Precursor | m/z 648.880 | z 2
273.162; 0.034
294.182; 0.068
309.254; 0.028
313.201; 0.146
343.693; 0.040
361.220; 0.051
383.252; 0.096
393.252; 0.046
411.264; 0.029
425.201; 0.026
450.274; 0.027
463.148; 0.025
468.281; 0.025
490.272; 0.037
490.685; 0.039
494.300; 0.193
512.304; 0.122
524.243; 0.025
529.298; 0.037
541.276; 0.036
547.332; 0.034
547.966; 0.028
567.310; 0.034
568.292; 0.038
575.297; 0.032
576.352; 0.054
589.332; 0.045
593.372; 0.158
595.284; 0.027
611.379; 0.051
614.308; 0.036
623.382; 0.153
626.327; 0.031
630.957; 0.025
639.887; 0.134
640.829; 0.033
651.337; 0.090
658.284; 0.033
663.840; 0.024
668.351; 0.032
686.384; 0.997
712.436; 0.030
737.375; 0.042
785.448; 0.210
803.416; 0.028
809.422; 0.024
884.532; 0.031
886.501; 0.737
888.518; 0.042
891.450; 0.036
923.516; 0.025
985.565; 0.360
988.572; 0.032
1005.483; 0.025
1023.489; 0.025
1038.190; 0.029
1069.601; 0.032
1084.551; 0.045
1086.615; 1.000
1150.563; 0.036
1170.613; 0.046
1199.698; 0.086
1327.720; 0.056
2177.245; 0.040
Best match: PITVTVPVEVSR
Posterior probability: 99%
Formula: C58H101N15O18
Calculated mass: 1295.7449 Da
Bonds covered: 8 of 11
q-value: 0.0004
Taxon: Homo sapiens
Labelled peaks: {"b(3)-18": 294.182, "y(6)^2": 343.693, "y(3)": 361.220, "b(4)-18": 393.252, "b(4)": 411.264, "b(5)-18": 494.300, "b(5)": 512.304, "y(5)": 589.332, "b(6)-18": 593.372, "b(6)": 611.379, "y(6)": 686.384, "y(7)": 785.448, "y(8)": 886.501, "y(9)": 985.565, "y(10)-17": 1069.601, "y(10)": 1086.615, "y(11)": 1199.698}

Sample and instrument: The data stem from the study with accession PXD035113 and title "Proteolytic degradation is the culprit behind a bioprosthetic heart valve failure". Sample species: Homo sapiens. Peptides were generated by digestion with trypsin. Instrument used: maXis.